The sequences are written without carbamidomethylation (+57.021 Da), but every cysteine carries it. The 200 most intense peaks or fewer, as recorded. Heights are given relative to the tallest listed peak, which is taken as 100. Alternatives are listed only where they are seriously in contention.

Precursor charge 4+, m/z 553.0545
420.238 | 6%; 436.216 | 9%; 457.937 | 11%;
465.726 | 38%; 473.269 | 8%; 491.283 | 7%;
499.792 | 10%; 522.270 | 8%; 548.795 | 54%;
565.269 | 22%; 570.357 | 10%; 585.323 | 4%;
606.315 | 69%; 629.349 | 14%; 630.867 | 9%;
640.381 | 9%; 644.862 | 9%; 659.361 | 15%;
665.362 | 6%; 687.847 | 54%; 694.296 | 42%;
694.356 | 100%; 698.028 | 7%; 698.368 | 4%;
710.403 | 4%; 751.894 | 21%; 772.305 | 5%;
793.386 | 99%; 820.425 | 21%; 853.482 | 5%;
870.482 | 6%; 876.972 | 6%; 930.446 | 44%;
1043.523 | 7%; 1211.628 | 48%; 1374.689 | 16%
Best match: KSQILHKYPALHVEENFR (99%)
Modified residues: none
Elemental formula: C101H157N29O27
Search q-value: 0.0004
Explained peaks: 793.386 y6+; 606.315 y10++; 548.795 precursor-NH3++++; 687.847 y11++; 1211.628 y10+; 930.446 y7+; 465.726 y7++; 565.269 y4+; 751.894 y12++; 820.425 y13++; 1374.689 y11+; 499.792 b8++; 570.357 b5+; 640.381 b11++; 522.270 y8++; 491.283 b8-NH3++; 1043.523 y8+; 665.362 y16+++; 876.972 y14++

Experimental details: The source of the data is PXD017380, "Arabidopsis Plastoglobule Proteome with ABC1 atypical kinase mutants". Organism(s): Arabidopsis thaliana. The proteins had been digested by trypsin. Acquisition instrument: Q Exactive.